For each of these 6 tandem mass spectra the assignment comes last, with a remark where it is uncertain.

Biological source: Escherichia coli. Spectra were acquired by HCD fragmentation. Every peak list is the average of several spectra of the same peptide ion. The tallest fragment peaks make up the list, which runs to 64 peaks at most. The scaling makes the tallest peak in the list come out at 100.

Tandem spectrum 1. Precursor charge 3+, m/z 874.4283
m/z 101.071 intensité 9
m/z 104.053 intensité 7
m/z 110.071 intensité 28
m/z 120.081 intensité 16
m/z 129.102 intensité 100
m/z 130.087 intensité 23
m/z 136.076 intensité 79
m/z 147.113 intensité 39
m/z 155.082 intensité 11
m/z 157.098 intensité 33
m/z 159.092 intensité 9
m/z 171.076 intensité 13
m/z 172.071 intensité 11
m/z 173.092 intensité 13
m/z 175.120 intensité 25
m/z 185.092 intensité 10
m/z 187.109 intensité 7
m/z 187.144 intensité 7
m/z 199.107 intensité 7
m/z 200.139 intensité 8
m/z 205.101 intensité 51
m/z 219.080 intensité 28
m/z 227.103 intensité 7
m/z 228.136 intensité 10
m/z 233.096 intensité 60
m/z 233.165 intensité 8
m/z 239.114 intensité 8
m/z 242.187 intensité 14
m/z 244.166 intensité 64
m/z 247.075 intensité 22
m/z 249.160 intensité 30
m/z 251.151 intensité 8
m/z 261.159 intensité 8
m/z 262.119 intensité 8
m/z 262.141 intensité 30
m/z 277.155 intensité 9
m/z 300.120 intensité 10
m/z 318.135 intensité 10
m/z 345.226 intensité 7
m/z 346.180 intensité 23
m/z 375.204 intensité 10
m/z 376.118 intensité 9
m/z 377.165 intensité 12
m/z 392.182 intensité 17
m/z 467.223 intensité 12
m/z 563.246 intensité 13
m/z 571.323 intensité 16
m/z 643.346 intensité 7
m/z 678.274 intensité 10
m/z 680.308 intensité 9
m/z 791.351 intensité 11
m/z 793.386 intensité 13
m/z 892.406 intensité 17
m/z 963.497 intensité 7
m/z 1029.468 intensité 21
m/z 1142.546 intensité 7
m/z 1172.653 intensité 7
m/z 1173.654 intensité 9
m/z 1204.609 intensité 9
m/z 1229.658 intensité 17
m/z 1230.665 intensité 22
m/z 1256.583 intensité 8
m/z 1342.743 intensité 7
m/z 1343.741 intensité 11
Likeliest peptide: YLDMAQ(+0.98)QYQHLGPLYEVPEGLR
P(correct): 30%
Lower-ranked matches: YLDMAQQ(+0.98)YQHLGPLYEVPEGLR (30%); YLDMAQQYQ(+0.98)HLGPLYEVPEGLR (30%)
Positional isomers that this scan does not fully resolve.
Fragment ions, assuming the first:
m/z 101.071 intensité 9 immonium Q
m/z 104.053 intensité 7 immonium M
m/z 110.071 intensité 28 immonium H
m/z 120.081 intensité 16 ?
m/z 129.102 intensité 100 ?
m/z 130.087 intensité 23 ?
m/z 136.076 intensité 79 immonium Y
m/z 147.113 intensité 39 ?
m/z 155.082 intensité 11 ?
m/z 157.098 intensité 33 ?
m/z 159.092 intensité 9 ?
m/z 171.076 intensité 13 ?
m/z 172.071 intensité 11 ?
m/z 173.092 intensité 13 ?
m/z 175.120 intensité 25 y1
m/z 185.092 intensité 10 ?
m/z 187.109 intensité 7 ?
m/z 187.144 intensité 7 ?
m/z 199.107 intensité 7 ?
m/z 200.139 intensité 8 ?
m/z 205.101 intensité 51 ?
m/z 219.080 intensité 28 ?
m/z 227.103 intensité 7 ?
m/z 228.136 intensité 10 ?
m/z 233.096 intensité 60 ?
m/z 233.165 intensité 8 ?
m/z 239.114 intensité 8 ?
m/z 242.187 intensité 14 ?
m/z 244.166 intensité 64 ?
m/z 247.075 intensité 22 ?
m/z 249.160 intensité 30 a2
m/z 251.151 intensité 8 ?
m/z 261.159 intensité 8 ?
m/z 262.119 intensité 8 ?
m/z 262.141 intensité 30 ?
m/z 277.155 intensité 9 b2
m/z 300.120 intensité 10 ?
m/z 318.135 intensité 10 ?
m/z 345.226 intensité 7 y3
m/z 346.180 intensité 23 ?
m/z 375.204 intensité 10 ?
m/z 376.118 intensité 9 ?
m/z 377.165 intensité 12 ?
m/z 392.182 intensité 17 b3
m/z 467.223 intensité 12 ?
m/z 563.246 intensité 13 ?
m/z 571.323 intensité 16 y5
m/z 643.346 intensité 7 ?
m/z 678.274 intensité 10 ?
m/z 680.308 intensité 9 ?
m/z 791.351 intensité 11 ?
m/z 793.386 intensité 13 ?
m/z 892.406 intensité 17 ?
m/z 963.497 intensité 7 ?
m/z 1029.468 intensité 21 ?
m/z 1142.546 intensité 7 ?
m/z 1172.653 intensité 7 ?
m/z 1173.654 intensité 9 ?
m/z 1204.609 intensité 9 ?
m/z 1229.658 intensité 17 y11
m/z 1230.665 intensité 22 y11+i
m/z 1256.583 intensité 8 ?
m/z 1342.743 intensité 7 y12
m/z 1343.741 intensité 11 y12+i

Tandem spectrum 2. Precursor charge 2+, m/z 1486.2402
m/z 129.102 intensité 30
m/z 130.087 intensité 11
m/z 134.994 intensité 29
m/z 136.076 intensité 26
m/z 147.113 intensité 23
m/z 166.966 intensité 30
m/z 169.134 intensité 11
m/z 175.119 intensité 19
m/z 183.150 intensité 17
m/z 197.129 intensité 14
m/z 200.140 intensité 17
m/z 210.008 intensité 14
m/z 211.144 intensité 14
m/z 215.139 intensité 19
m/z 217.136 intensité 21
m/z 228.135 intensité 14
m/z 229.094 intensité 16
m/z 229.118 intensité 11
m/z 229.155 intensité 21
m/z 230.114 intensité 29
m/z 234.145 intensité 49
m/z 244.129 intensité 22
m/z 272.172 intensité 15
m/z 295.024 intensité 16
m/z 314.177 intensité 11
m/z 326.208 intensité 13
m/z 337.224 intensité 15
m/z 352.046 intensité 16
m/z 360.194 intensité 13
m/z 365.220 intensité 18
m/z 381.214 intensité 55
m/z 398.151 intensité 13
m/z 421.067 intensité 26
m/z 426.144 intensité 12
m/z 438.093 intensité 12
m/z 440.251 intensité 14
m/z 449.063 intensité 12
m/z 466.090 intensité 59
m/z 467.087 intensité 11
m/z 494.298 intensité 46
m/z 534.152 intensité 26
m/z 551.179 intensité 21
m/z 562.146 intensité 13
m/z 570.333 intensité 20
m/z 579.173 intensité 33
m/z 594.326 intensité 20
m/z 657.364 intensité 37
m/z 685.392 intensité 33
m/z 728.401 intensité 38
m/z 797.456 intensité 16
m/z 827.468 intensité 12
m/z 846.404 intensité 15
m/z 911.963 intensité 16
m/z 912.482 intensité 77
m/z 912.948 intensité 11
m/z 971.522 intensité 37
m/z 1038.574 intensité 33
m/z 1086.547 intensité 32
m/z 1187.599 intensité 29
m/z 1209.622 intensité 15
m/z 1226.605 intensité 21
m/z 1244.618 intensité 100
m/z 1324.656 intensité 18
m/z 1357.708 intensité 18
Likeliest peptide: TVAEVRHAFSKC(+57.02)GGNLGTDGSVAYLFSK
P(correct): 90%
Fragment ions:
m/z 129.102 intensité 30 y1-H2O
m/z 130.087 intensité 11 y1-NH3
m/z 134.994 intensité 29 ?
m/z 136.076 intensité 26 immonium Y
m/z 147.113 intensité 23 y1
m/z 166.966 intensité 30 ?
m/z 169.134 intensité 11 ?
m/z 175.119 intensité 19 ?
m/z 183.150 intensité 17 ?
m/z 197.129 intensité 14 ?
m/z 200.140 intensité 17 ?
m/z 210.008 intensité 14 ?
m/z 211.144 intensité 14 ?
m/z 215.139 intensité 19 ?
m/z 217.136 intensité 21 ?
m/z 228.135 intensité 14 ?
m/z 229.094 intensité 16 GGN internal
m/z 229.118 intensité 11 ?
m/z 229.155 intensité 21 ?
m/z 230.114 intensité 29 ?
m/z 234.145 intensité 49 y2
m/z 244.129 intensité 22 GSV internal
m/z 272.172 intensité 15 ?
m/z 295.024 intensité 16 ?
m/z 314.177 intensité 11 ?
m/z 326.208 intensité 13 ?
m/z 337.224 intensité 15 ?
m/z 352.046 intensité 16 ?
m/z 360.194 intensité 13 ?
m/z 365.220 intensité 18 ?
m/z 381.214 intensité 55 y3
m/z 398.151 intensité 13 ?
m/z 421.067 intensité 26 ?
m/z 426.144 intensité 12 ?
m/z 438.093 intensité 12 ?
m/z 440.251 intensité 14 ?
m/z 449.063 intensité 12 ?
m/z 466.090 intensité 59 ?
m/z 467.087 intensité 11 ?
m/z 494.298 intensité 46 y4
m/z 534.152 intensité 26 ?
m/z 551.179 intensité 21 ?
m/z 562.146 intensité 13 ?
m/z 570.333 intensité 20 ?
m/z 579.173 intensité 33 ?
m/z 594.326 intensité 20 ?
m/z 657.364 intensité 37 y5
m/z 685.392 intensité 33 ?
m/z 728.401 intensité 38 y6
m/z 797.456 intensité 16 ?
m/z 827.468 intensité 12 y7
m/z 846.404 intensité 15 ?
m/z 911.963 intensité 16 ?
m/z 912.482 intensité 77 ?
m/z 912.948 intensité 11 ?
m/z 971.522 intensité 37 y9
m/z 1038.574 intensité 33 ?
m/z 1086.547 intensité 32 y10
m/z 1187.599 intensité 29 y11
m/z 1209.622 intensité 15 ?
m/z 1226.605 intensité 21 y12-H2O
m/z 1244.618 intensité 100 y12
m/z 1324.656 intensité 18 ?
m/z 1357.708 intensité 18 y13

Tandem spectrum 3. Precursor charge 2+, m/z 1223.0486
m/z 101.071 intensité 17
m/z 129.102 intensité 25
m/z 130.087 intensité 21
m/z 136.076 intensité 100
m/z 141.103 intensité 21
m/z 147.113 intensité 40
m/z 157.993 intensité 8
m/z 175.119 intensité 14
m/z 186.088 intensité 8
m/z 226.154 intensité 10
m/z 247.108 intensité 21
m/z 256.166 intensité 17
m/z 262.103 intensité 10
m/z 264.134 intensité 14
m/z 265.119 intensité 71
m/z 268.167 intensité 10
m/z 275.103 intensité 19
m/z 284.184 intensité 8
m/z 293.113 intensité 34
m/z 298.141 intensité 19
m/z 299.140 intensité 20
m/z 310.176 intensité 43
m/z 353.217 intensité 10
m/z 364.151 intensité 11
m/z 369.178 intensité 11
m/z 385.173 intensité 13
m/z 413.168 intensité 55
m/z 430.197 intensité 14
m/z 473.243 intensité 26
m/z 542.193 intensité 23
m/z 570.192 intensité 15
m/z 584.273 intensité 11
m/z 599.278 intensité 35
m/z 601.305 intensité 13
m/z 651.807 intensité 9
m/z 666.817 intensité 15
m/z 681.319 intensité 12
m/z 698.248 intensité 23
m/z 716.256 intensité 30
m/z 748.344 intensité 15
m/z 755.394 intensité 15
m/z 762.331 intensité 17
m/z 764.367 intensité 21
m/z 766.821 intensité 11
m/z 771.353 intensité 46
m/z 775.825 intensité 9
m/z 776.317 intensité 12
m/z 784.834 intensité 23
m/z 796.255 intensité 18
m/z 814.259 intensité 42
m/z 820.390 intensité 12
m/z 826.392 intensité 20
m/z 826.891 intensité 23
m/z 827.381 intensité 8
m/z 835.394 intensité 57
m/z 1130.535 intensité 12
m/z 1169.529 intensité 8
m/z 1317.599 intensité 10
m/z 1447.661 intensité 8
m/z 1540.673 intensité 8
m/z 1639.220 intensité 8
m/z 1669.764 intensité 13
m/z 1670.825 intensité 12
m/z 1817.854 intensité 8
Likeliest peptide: EYAPAEDPGVVSVSEIYQYYK + a potassium ion in place of a proton (+37.956 Da) (site open)
P(correct): 90%
Fragment ions:
m/z 101.071 intensité 17 immonium Q
m/z 129.102 intensité 25 y1-H2O
m/z 130.087 intensité 21 y1-NH3
m/z 136.076 intensité 100 immonium Y
m/z 141.103 intensité 21 ?
m/z 147.113 intensité 40 y1
m/z 157.993 intensité 8 ?
m/z 175.119 intensité 14 ?
m/z 186.088 intensité 8 ?
m/z 226.154 intensité 10 ?
m/z 247.108 intensité 21 ?
m/z 256.166 intensité 17 GVV internal
m/z 262.103 intensité 10 ?
m/z 264.134 intensité 14 ?
m/z 265.119 intensité 71 a2
m/z 268.167 intensité 10 ?
m/z 275.103 intensité 19 b2-H2O
m/z 284.184 intensité 8 ?
m/z 293.113 intensité 34 b2
m/z 298.141 intensité 19 PAE internal
m/z 299.140 intensité 20 ?
m/z 310.176 intensité 43 y2
m/z 353.217 intensité 10 PGVV internal
m/z 364.151 intensité 11 b3
m/z 369.178 intensité 11 APAE internal
m/z 385.173 intensité 13 ?
m/z 413.168 intensité 55 ?
m/z 430.197 intensité 14 ?
m/z 473.243 intensité 26 y3
m/z 542.193 intensité 23 ?
m/z 570.192 intensité 15 ?
m/z 584.273 intensité 11 y4-NH3
m/z 599.278 intensité 35 ?
m/z 601.305 intensité 13 y4
m/z 651.807 intensité 9 ?
m/z 666.817 intensité 15 ?
m/z 681.319 intensité 12 y11-NH3^2
m/z 698.248 intensité 23 ?
m/z 716.256 intensité 30 ?
m/z 748.344 intensité 15 ?
m/z 755.394 intensité 15 ?
m/z 762.331 intensité 17 ?
m/z 764.367 intensité 21 y5
m/z 766.821 intensité 11 ?
m/z 771.353 intensité 46 ?
m/z 775.825 intensité 9 ?
m/z 776.317 intensité 12 ?
m/z 784.834 intensité 23 ?
m/z 796.255 intensité 18 b7-H2O
m/z 814.259 intensité 42 b7
m/z 820.390 intensité 12 ?
m/z 826.392 intensité 20 ?
m/z 826.891 intensité 23 ?
m/z 827.381 intensité 8 ?
m/z 835.394 intensité 57 ?
m/z 1130.535 intensité 12 ?
m/z 1169.529 intensité 8 ?
m/z 1317.599 intensité 10 ?
m/z 1447.661 intensité 8 ?
m/z 1540.673 intensité 8 ?
m/z 1639.220 intensité 8 ?
m/z 1669.764 intensité 13 ?
m/z 1670.825 intensité 12 ?
m/z 1817.854 intensité 8 ?

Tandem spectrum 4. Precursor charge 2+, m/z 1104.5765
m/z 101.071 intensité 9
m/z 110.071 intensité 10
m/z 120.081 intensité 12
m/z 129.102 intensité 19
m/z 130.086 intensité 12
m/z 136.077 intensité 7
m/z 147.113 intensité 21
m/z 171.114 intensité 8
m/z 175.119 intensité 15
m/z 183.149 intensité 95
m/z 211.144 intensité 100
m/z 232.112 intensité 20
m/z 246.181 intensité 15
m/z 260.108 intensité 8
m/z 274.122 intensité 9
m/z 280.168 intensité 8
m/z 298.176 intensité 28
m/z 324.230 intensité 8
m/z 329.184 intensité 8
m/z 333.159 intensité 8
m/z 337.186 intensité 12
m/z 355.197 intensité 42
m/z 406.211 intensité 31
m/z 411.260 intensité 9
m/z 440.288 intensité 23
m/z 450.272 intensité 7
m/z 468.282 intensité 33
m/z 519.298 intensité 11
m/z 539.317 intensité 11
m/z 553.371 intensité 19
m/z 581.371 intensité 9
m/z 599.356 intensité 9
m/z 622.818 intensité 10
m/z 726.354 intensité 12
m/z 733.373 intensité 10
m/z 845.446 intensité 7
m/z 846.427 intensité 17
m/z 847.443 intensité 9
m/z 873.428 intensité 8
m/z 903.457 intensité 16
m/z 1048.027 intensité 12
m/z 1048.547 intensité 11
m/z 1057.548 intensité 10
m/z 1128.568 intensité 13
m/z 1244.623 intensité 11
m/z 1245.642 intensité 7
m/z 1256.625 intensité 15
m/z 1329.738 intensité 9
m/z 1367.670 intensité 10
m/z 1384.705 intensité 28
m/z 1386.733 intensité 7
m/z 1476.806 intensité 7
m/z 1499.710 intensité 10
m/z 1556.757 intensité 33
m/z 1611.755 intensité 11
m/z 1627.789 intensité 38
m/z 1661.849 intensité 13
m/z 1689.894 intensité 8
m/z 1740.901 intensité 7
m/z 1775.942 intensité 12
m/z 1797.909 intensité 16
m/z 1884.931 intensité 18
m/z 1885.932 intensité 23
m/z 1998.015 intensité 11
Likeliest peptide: IPISGIAGDQQAALFGQLC(+57.02)VK, carrying a sodium ion in place of a proton (+21.982 Da) at an undetermined site
P(correct): 99%
Fragment ions:
m/z 101.071 intensité 9 immonium Q
m/z 110.071 intensité 10 ?
m/z 120.081 intensité 12 immonium F
m/z 129.102 intensité 19 ?
m/z 130.086 intensité 12 ?
m/z 136.077 intensité 7 ?
m/z 147.113 intensité 21 ?
m/z 171.114 intensité 8 GI internal
m/z 175.119 intensité 15 ?
m/z 183.149 intensité 95 a2
m/z 211.144 intensité 100 b2
m/z 232.112 intensité 20 C(+57.02)V-CO internal
m/z 246.181 intensité 15 ?
m/z 260.108 intensité 8 C(+57.02)V internal
m/z 274.122 intensité 9 LC(+57.02) internal
m/z 280.168 intensité 8 PIS-H2O internal
m/z 298.176 intensité 28 PIS internal
m/z 324.230 intensité 8 b3
m/z 329.184 intensité 8 SGIA internal
m/z 333.159 intensité 8 FGQ internal
m/z 337.186 intensité 12 ?
m/z 355.197 intensité 42 PISG internal
m/z 406.211 intensité 31 ?
m/z 411.260 intensité 9 b4
m/z 440.288 intensité 23 a5
m/z 450.272 intensité 7 b5-H2O
m/z 468.282 intensité 33 b5
m/z 519.298 intensité 11 ?
m/z 539.317 intensité 11 PISGIA internal
m/z 553.371 intensité 19 a6
m/z 581.371 intensité 9 b6
m/z 599.356 intensité 9 ?
m/z 622.818 intensité 10 ?
m/z 726.354 intensité 12 y6
m/z 733.373 intensité 10 ?
m/z 845.446 intensité 7 ?
m/z 846.427 intensité 17 ?
m/z 847.443 intensité 9 ?
m/z 873.428 intensité 8 y7
m/z 903.457 intensité 16 ?
m/z 1048.027 intensité 12 y20^2
m/z 1048.547 intensité 11 ?
m/z 1057.548 intensité 10 y9
m/z 1128.568 intensité 13 y10
m/z 1244.623 intensité 11 ?
m/z 1245.642 intensité 7 ?
m/z 1256.625 intensité 15 y11
m/z 1329.738 intensité 9 ?
m/z 1367.670 intensité 10 y12-NH3
m/z 1384.705 intensité 28 y12
m/z 1386.733 intensité 7 ?
m/z 1476.806 intensité 7 ?
m/z 1499.710 intensité 10 y13
m/z 1556.757 intensité 33 y14
m/z 1611.755 intensité 11 ?
m/z 1627.789 intensité 38 y15
m/z 1661.849 intensité 13 ?
m/z 1689.894 intensité 8 ?
m/z 1740.901 intensité 7 y16
m/z 1775.942 intensité 12 ?
m/z 1797.909 intensité 16 y17
m/z 1884.931 intensité 18 y18
m/z 1885.932 intensité 23 y18+i
m/z 1998.015 intensité 11 y19

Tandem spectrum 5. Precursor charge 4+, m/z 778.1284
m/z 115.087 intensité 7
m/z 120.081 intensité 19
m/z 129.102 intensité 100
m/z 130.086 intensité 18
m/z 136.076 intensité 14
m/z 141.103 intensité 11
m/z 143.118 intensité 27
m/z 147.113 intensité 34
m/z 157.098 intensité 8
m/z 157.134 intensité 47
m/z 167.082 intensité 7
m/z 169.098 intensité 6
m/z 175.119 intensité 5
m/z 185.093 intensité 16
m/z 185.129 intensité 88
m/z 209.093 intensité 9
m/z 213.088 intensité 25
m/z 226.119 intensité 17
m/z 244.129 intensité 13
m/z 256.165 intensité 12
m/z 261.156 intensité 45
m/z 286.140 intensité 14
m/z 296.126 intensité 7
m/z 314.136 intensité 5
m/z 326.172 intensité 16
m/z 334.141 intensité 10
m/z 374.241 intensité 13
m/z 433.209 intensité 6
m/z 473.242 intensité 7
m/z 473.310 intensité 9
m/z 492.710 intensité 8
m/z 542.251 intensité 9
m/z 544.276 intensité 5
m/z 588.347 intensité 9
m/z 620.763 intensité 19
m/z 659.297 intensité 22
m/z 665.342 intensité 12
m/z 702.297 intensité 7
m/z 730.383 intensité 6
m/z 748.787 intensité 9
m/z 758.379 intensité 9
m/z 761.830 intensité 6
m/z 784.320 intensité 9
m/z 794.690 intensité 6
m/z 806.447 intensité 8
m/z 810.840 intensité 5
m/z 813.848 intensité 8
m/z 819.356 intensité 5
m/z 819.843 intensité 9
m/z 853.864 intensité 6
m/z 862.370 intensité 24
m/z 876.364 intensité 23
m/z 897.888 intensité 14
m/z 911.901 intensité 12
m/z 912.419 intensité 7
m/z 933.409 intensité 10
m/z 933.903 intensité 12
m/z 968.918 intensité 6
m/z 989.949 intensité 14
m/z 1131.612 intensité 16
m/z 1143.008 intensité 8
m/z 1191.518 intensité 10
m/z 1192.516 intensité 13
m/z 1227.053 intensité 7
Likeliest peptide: LAAPSEYNQVEYFSNVKPDLFADVINK with a potassium ion in place of a proton (+37.956 Da); the site is not settled
P(correct): 90%
Fragment ions:
m/z 115.087 intensité 7 ?
m/z 120.081 intensité 19 immonium F
m/z 129.102 intensité 100 y1-H2O
m/z 130.086 intensité 18 y1-NH3
m/z 136.076 intensité 14 immonium Y
m/z 141.103 intensité 11 ?
m/z 143.118 intensité 27 ?
m/z 147.113 intensité 34 y1
m/z 157.098 intensité 8 ?
m/z 157.134 intensité 47 a2
m/z 167.082 intensité 7 ?
m/z 169.098 intensité 6 ?
m/z 175.119 intensité 5 ?
m/z 185.093 intensité 16 ?
m/z 185.129 intensité 88 b2
m/z 209.093 intensité 9 ?
m/z 213.088 intensité 25 ?
m/z 226.119 intensité 17 ?
m/z 244.129 intensité 13 y2-NH3
m/z 256.165 intensité 12 b3
m/z 261.156 intensité 45 y2
m/z 286.140 intensité 14 ADV internal
m/z 296.126 intensité 7 PSE-H2O internal
m/z 314.136 intensité 5 PSE internal
m/z 326.172 intensité 16 PDL internal
m/z 334.141 intensité 10 FAD internal
m/z 374.241 intensité 13 y3
m/z 433.209 intensité 6 FADV internal
m/z 473.242 intensité 7 PDLF internal
m/z 473.310 intensité 9 y4
m/z 492.710 intensité 8 ?
m/z 542.251 intensité 9 ?
m/z 544.276 intensité 5 PDLFA internal
m/z 588.347 intensité 9 y5
m/z 620.763 intensité 19 ?
m/z 659.297 intensité 22 PDLFAD internal
m/z 665.342 intensité 12 ?
m/z 702.297 intensité 7 ?
m/z 730.383 intensité 6 ?
m/z 748.787 intensité 9 ?
m/z 758.379 intensité 9 ?
m/z 761.830 intensité 6 ?
m/z 784.320 intensité 9 ?
m/z 794.690 intensité 6 ?
m/z 806.447 intensité 8 y7
m/z 810.840 intensité 5 ?
m/z 813.848 intensité 8 ?
m/z 819.356 intensité 5 ?
m/z 819.843 intensité 9 ?
m/z 853.864 intensité 6 ?
m/z 862.370 intensité 24 ?
m/z 876.364 intensité 23 ?
m/z 897.888 intensité 14 ?
m/z 911.901 intensité 12 ?
m/z 912.419 intensité 7 ?
m/z 933.409 intensité 10 ?
m/z 933.903 intensité 12 ?
m/z 968.918 intensité 6 ?
m/z 989.949 intensité 14 b17^2
m/z 1131.612 intensité 16 y10
m/z 1143.008 intensité 8 ?
m/z 1191.518 intensité 10 ?
m/z 1192.516 intensité 13 ?
m/z 1227.053 intensité 7 ?

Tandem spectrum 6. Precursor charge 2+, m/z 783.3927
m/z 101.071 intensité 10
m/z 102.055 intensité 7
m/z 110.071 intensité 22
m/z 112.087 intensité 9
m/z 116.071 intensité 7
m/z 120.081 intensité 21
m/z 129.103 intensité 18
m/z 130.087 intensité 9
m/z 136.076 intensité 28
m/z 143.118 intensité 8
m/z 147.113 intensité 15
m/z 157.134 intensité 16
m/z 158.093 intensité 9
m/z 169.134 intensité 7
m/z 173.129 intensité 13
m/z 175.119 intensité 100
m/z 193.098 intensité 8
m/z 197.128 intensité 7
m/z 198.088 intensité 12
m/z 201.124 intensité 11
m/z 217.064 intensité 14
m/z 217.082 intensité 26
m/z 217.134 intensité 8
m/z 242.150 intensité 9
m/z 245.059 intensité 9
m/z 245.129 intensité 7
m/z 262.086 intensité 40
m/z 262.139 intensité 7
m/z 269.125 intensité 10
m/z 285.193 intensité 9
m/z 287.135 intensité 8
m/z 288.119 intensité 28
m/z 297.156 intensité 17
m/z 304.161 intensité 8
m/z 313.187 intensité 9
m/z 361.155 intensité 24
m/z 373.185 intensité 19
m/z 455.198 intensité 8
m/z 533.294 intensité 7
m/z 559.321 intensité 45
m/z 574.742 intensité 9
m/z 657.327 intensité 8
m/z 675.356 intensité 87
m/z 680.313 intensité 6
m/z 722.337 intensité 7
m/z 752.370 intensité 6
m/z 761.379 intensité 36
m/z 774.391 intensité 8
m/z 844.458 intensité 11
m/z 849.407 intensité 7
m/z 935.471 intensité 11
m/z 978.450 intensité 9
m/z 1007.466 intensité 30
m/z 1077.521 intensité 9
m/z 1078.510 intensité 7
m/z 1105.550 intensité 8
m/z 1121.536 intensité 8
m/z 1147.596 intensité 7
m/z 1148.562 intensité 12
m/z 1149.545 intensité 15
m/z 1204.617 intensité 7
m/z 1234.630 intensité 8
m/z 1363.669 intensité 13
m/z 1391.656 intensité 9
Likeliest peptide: TDALAVEGLDAAIER, carrying a sodium ion in place of a proton (+21.982 Da) at an undetermined site
P(correct): 99%
Fragment ions:
m/z 101.071 intensité 10 ?
m/z 102.055 intensité 7 immonium E
m/z 110.071 intensité 22 ?
m/z 112.087 intensité 9 immonium R-NH3
m/z 116.071 intensité 7 ?
m/z 120.081 intensité 21 ?
m/z 129.103 intensité 18 ?
m/z 130.087 intensité 9 ?
m/z 136.076 intensité 28 ?
m/z 143.118 intensité 8 ?
m/z 147.113 intensité 15 ?
m/z 157.134 intensité 16 ?
m/z 158.093 intensité 9 y1-NH3
m/z 169.134 intensité 7 ?
m/z 173.129 intensité 13 ?
m/z 175.119 intensité 100 y1
m/z 193.098 intensité 8 ?
m/z 197.128 intensité 7 ?
m/z 198.088 intensité 12 ?
m/z 201.124 intensité 11 ?
m/z 217.064 intensité 14 ?
m/z 217.082 intensité 26 b2
m/z 217.134 intensité 8 ?
m/z 242.150 intensité 9 ?
m/z 245.059 intensité 9 ?
m/z 245.129 intensité 7 ?
m/z 262.086 intensité 40 ?
m/z 262.139 intensité 7 ?
m/z 269.125 intensité 10 ?
m/z 285.193 intensité 9 ?
m/z 287.135 intensité 8 y2-NH3
m/z 288.119 intensité 28 b3
m/z 297.156 intensité 17 ?
m/z 304.161 intensité 8 y2
m/z 313.187 intensité 9 ?
m/z 361.155 intensité 24 ?
m/z 373.185 intensité 19 ?
m/z 455.198 intensité 8 ?
m/z 533.294 intensité 7 ?
m/z 559.321 intensité 45 y5
m/z 574.742 intensité 9 ?
m/z 657.327 intensité 8 y6-NH3
m/z 675.356 intensité 87 y13^2
m/z 680.313 intensité 6 ?
m/z 722.337 intensité 7 b7
m/z 752.370 intensité 6 ?
m/z 761.379 intensité 36 ?
m/z 774.391 intensité 8 precursor-H2O^2
m/z 844.458 intensité 11 y8
m/z 849.407 intensité 7 ?
m/z 935.471 intensité 11 ?
m/z 978.450 intensité 9 y9-NH3
m/z 1007.466 intensité 30 b10
m/z 1077.521 intensité 9 y10-NH3
m/z 1078.510 intensité 7 b11
m/z 1105.550 intensité 8 ?
m/z 1121.536 intensité 8 a12
m/z 1147.596 intensité 7 ?
m/z 1148.562 intensité 12 y11-NH3
m/z 1149.545 intensité 15 b12
m/z 1204.617 intensité 7 ?
m/z 1234.630 intensité 8 ?
m/z 1363.669 intensité 13 a14
m/z 1391.656 intensité 9 b14